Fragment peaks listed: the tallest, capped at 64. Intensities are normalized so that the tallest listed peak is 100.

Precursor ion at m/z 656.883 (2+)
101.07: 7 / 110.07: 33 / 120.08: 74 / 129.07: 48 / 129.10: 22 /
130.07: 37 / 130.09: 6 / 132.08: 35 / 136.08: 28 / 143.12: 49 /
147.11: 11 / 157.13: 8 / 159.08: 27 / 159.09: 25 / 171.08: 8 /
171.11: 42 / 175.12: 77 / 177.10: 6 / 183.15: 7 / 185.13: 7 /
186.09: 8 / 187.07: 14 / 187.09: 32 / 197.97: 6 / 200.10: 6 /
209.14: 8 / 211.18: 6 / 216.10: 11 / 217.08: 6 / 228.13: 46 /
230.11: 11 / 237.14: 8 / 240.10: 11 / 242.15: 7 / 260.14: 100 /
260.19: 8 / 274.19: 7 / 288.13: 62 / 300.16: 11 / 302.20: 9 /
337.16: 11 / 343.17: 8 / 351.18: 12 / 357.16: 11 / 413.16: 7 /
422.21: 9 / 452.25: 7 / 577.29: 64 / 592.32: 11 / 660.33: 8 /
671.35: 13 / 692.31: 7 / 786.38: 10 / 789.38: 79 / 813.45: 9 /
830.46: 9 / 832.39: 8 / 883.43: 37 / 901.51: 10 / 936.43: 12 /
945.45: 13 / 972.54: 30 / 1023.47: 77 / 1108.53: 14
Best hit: GLGLAAQNTNLLK, probability 0.99
Bonds covered: 7 of 12
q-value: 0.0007
Protein's organism: Phaeodactylum tricornutum
Observed mass: 1311.751 Da
Stretches of unproven order: G1-L2, Q7-L11
What each peak is:
101.07 → Imm-Q
129.10 → y1-H2O
130.09 → y1-NH3
143.12 → a2
147.11 → y1
171.11 → b2
228.13 → b3
260.19 → y2
813.45 → y7-NH3
830.46 → y7
901.51 → y8
972.54 → y9

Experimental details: Organism: Phaeodactylum tricornutum. Protease used: trypsin. Instrument: Q Exactive HF, HCD.